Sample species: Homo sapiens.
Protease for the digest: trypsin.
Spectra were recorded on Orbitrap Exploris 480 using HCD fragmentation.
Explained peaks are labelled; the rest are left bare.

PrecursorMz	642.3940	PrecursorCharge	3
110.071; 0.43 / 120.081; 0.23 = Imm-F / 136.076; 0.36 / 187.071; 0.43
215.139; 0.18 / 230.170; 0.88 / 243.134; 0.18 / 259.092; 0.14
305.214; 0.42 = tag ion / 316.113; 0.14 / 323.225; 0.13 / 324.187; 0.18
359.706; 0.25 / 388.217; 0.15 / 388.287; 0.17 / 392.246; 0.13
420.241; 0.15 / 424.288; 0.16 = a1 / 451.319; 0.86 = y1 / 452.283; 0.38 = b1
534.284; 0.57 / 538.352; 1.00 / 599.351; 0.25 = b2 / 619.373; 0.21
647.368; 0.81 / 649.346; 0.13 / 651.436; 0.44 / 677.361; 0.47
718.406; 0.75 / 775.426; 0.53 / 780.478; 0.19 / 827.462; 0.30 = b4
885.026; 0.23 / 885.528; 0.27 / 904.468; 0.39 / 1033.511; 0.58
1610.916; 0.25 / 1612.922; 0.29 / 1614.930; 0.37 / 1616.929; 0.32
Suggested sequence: (tmtpro)-FFIDQSK(tmtpro)K(tmtpro)
Assignment confidence: secure
Could also be: nothing close
Calculated mass: 1924.1604 Da
Intensity explained: 18%
Cleavages seen: 4 of 7
Source protein: Heat shock protein 75 kDa, mitochondrial (TRAP1, Q12931)
Precursor neutral mass: 1924.160 Da
Apparently also in the isolation window: (tmtpro)-DNIAGEELELSK(tmtpro), 3+, precursor 642.69. Ions: b2 534.284, y2 538.352, b3 647.368, y3 651.436, b4 718.406, b5 775.426, y4 780.478, b6 904.468, b7 1033.511